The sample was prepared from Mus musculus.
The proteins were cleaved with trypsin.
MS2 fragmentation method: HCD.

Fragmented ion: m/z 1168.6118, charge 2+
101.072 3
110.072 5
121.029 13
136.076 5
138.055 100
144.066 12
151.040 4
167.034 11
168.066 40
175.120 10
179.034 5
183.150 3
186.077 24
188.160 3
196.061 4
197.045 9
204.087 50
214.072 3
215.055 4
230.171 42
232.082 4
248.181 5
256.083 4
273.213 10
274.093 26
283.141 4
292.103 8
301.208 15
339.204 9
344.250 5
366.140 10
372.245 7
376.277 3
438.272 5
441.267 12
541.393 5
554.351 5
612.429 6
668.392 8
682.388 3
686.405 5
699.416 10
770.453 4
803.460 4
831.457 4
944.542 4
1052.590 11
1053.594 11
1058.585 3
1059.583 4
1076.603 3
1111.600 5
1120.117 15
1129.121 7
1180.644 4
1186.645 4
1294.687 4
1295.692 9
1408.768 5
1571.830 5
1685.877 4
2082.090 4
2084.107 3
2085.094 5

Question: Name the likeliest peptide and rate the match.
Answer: (+229.16)-AAS(+79.97)LNYLNQPNAAPLQVSR, probability 99%

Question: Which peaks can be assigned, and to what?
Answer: y1 = 175.120, y6 = 699.416, y7 = 770.453, y10 = 1052.590, y11 = 1180.644, y12 = 1294.687, b1 = 301.208, b2 = 372.245, y6-NH3 = 682.388, b3-H3PO4 = 441.267, b4-H3PO4 = 554.351, b5-H3PO4 = 668.392, b6-H3PO4 = 831.457, b7-H3PO4 = 944.542, b8-H3PO4 = 1058.585, b9-H3PO4 = 1186.645, a1 = 273.213, a2 = 344.250, PNA internal = 283.141, PLQ internal = 339.204, PLQV internal = 438.272, Q immonium = 101.072, Y immonium = 136.076, whole tag = 230.171, y10 isotope = 1053.594, b8-H3PO4 isotope = 1059.583

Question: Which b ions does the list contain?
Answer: b1 and b2.